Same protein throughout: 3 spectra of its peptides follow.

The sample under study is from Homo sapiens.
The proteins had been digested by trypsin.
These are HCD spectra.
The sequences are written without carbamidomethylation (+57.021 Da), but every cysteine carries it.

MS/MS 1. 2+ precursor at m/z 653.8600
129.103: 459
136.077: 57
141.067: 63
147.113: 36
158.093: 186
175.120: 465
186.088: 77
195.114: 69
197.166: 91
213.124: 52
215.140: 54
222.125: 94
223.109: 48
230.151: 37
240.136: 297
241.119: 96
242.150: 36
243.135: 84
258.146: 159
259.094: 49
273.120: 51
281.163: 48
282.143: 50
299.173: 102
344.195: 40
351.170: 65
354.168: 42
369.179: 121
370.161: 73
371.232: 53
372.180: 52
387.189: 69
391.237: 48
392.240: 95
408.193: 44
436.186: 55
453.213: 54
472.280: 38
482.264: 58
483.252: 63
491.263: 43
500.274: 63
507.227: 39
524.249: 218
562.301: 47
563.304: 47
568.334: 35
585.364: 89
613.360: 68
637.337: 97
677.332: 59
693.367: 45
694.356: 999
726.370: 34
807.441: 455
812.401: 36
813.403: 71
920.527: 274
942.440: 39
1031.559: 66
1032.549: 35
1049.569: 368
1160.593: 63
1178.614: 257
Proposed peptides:
- KEELIGIAYN[+0.9840]R (almost certain, 99%)
Peak identities:
mz,ion
136.077,Y immonium
158.093,y1-NH3
175.120,y1
215.140,int(EL-CO)
230.151,a2
240.136,b2-H2O
241.119,b2-NH3
242.150,int(GIA)
243.135,int(EL)
258.146,b2
259.094,int(EE)
273.120,y2-NH3
354.168,int(EEL-H2O)
369.179,b3-H2O
370.161,b3-NH3
372.180,int(EEL)
387.189,b3
392.240,b7++
436.186,y3-NH3
453.213,y3
472.280,a4
482.264,b4-H2O
483.252,b4-NH3
500.274,b4
507.227,y4-NH3
524.249,y4
585.364,a5
613.360,b5
637.337,y5
677.332,y6-NH3
694.356,y6
807.441,y7
920.527,y8
1031.559,y9-H2O
1032.549,y9-NH3
1049.569,y9
1160.593,y10-H2O
1178.614,y10

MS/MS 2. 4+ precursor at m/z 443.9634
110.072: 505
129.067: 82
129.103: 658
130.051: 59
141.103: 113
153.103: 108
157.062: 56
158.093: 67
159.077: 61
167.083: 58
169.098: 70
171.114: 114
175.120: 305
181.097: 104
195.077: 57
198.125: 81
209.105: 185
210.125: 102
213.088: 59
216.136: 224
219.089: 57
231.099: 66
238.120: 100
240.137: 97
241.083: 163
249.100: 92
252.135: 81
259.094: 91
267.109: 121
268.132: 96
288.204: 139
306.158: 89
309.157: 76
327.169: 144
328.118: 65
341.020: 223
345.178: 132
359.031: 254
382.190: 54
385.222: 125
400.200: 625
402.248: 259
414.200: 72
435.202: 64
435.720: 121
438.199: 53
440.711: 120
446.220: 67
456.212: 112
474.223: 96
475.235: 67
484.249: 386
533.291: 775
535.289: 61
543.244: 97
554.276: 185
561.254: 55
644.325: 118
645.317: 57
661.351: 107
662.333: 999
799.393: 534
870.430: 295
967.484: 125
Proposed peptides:
- SKEESSGTPAHQ[+0.9840]MNLR (almost certain, 99%)
Peak identities:
mz,ion
110.072,H immonium
141.103,int(PA-CO)
158.093,y1-NH3
159.077,int(GT)
169.098,int(PA)
175.120,y1
198.125,b2-H2O
209.105,int(AH)
216.136,b2
231.099,int(EE-CO)
241.083,int(EE-H2O)
259.094,int(EE)
267.109,int(HQ[+0.9840])
288.204,y2
306.158,int(PAH)
327.169,b3-H2O
345.178,b3
385.222,y3-NH3
400.200,y6++
402.248,y3
435.202,int(PAHQ[+0.9840])
435.720,y7++
456.212,b4-H2O
474.223,b4
484.249,y8++
533.291,y4
543.244,b5-H2O
554.276,y10-H2O++
561.254,b5
662.333,y5
799.393,y6
870.430,y7
967.484,y8

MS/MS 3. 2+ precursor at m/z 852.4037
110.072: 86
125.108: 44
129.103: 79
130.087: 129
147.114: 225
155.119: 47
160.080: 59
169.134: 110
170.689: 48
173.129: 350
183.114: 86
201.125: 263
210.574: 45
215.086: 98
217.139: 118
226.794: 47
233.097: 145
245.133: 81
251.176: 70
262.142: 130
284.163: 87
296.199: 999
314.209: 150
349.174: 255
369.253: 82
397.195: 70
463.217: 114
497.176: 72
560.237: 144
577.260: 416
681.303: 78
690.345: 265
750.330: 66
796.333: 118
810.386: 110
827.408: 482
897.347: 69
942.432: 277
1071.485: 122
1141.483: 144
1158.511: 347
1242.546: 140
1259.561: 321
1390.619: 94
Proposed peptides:
- LSIMTSEN[+0.9840]HLNNSDK (almost certain, 99%)
Peak identities:
mz,ion
110.072,H immonium
129.103,y1-H2O
130.087,y1-NH3
147.114,y1
173.129,a2
183.114,b2-H2O
201.125,b2
215.086,int(MT-H2O)
217.139,int(IM-CO)
233.097,int(MT)
245.133,int(IM)
262.142,y2
296.199,b3-H2O
314.209,b3
349.174,y3
463.217,y4
560.237,y5-NH3
577.260,y5
690.345,y6
810.386,y7-NH3
827.408,y7
942.432,y8
1071.485,y9
1141.483,y10-NH3
1158.511,y10
1259.561,y11

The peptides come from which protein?
Fermitin family homolog 2 (FERMT2, Q96AC1).

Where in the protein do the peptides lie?
LSIMTSENHLNNSDK (327-341), SKEESSGTPAHQMNLR (409-424), KEELIGIAYNR (582-592).

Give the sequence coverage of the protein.
The peptides cover 42 of the 680 residues, i.e. 6%.